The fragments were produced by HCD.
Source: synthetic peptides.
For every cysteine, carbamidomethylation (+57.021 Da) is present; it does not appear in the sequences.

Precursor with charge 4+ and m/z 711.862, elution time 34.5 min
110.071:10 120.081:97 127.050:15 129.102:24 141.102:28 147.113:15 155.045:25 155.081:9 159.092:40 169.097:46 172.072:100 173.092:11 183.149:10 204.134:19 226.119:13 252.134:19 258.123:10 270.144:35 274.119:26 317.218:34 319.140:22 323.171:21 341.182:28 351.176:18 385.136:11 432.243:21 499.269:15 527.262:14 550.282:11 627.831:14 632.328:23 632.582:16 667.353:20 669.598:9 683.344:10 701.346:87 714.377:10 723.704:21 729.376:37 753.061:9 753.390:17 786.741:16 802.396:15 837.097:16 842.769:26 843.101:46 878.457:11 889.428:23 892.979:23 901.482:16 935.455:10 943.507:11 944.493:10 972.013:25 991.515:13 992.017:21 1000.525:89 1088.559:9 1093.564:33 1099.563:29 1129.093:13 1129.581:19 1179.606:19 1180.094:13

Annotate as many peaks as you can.
ion	m/z
y1	147.113
y2	204.134
y3	317.218
y4	432.243
y7	701.346
y7(2+)	351.176
y8	802.396
y9	889.428
y11	1099.563
y11(2+)	550.282
y18(2+)	892.979
y19(2+)	943.507
y20(2+)	972.013
y21(2+)	1000.525
y21(3+)	667.353
y22(2+)	1093.564
y22(3+)	729.376
y23(2+)	1129.093
y23(3+)	753.061
y24(2+)	1179.606
y24(3+)	786.741
y26(3+)	842.769
y26(4+)	632.328
b2	172.072
b3	319.140
y1-18	129.102
y21-18(2+)	991.515
y21-17(2+)	992.017
b2-17	155.045
int PA-28	141.102
int PG	155.081
int PA	169.097
int AT	173.092
int PAT-18	252.134
int AW	258.123
int PAT	270.144
int PATA	341.182
int PGDD	385.136
int PATAW	527.262
imm(F)	120.081
imm(W)	159.092
y26(4+) iso1	632.582
y23(3+) iso1	753.390
y26(3+) iso1	843.101

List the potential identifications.
GNFPATAWGGTGTVSRGKPLSTPGDDLGK (confidence 0.99)